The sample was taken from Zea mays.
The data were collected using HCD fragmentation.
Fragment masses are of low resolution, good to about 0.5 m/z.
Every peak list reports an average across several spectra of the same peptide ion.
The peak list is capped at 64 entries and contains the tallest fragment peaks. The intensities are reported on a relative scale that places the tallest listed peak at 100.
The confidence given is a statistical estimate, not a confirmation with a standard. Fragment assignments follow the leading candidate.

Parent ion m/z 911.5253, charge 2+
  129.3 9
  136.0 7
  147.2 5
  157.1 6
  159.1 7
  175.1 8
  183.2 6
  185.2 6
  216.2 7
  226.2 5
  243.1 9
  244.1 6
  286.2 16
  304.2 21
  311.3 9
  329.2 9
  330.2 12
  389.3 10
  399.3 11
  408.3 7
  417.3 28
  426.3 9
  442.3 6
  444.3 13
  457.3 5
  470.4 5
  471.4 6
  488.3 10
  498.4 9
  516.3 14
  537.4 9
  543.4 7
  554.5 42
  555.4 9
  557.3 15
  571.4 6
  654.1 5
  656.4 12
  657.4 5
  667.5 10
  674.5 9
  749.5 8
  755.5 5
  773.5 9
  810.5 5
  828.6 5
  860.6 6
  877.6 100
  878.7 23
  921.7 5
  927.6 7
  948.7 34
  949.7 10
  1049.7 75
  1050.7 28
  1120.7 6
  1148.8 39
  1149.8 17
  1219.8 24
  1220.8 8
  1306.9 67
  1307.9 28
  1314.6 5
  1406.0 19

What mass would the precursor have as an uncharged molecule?
(m/z − 1.00728) × 2 = 1821.036 Da.

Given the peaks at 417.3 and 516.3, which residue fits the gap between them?
Gap 99.0: valine (V), residue mass 99.1.

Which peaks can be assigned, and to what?
ion	m/z
b2-H2O	157.1
b2	175.1
y2-H2O	226.2
b3-H2O	286.2
b3	304.2
a4	389.3
b4-H2O	399.3
b4	417.3
y4	457.3
a5	488.3
b5-H2O	498.4
b5	516.3
y5-NH3	537.4
y5	554.5
y5 isotope	555.4
y13 2+	654.1
b7-H2O	656.4
y6	667.5
b7	674.5
b8-H2O	755.5
b8	773.5
y8-NH3	860.6
y8	877.6
y8 isotope	878.7
b10-H2O	927.6
y9	948.7
y9 isotope	949.7
y10	1049.7
y10 isotope	1050.7
y11	1148.8
y11 isotope	1149.8
y12	1219.8
y12 isotope	1220.8
y13	1306.9
y13 isotope	1307.9
y14	1406.0

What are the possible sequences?
SSELVSAVTAPILPGRPK 99%